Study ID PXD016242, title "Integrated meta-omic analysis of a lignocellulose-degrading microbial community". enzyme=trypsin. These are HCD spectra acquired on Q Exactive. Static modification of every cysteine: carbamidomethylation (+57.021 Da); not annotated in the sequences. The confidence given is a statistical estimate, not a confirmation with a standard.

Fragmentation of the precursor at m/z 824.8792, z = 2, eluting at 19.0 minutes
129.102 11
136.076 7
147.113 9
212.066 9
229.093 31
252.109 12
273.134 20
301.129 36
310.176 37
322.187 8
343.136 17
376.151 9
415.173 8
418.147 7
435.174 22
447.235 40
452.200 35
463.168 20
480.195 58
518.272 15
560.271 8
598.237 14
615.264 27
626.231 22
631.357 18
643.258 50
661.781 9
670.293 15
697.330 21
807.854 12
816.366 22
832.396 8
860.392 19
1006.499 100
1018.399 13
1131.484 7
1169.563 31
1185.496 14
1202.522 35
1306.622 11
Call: NNNHYPYDLAHYK
Estimated confidence: high
Modifications: none
Theoretical neutral mass: 1647.7430 Da
Error: +0.5 ppm
Share of listed intensity explained: 90%
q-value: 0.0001
Species: Acetivibrio thermocellus
Observed mass: 1647.744 Da
Order taken from the database: P6-D8
Fragment matches:
129.102 → y1-H2O+
136.076 → immonium Y
147.113 → y1+
212.066 → b2-NH3+
229.093 → b2+
252.109 → int. NH
273.134 → int. HY-CO
301.129 → int. HY
310.176 → y2+
322.187 → int. LAH
343.136 → b3+
376.151 → int. PYD
415.173 → int. NHY
447.235 → y3+
452.200 → a4+
463.168 → b4-NH3+
480.195 → b4+
518.272 → y4+
560.271 → int. PYDLA
615.264 → a5+
626.231 → b5-NH3+
631.357 → y5+
643.258 → b5+
661.781 → b11-NH3++
670.293 → b11++
697.330 → int. PYDLAH
816.366 → p-NH3++
1006.499 → y8+
1018.399 → b8+
1131.484 → b9+
1169.563 → y9+
1185.496 → b10-NH3+
1202.522 → b10+
1306.622 → y10+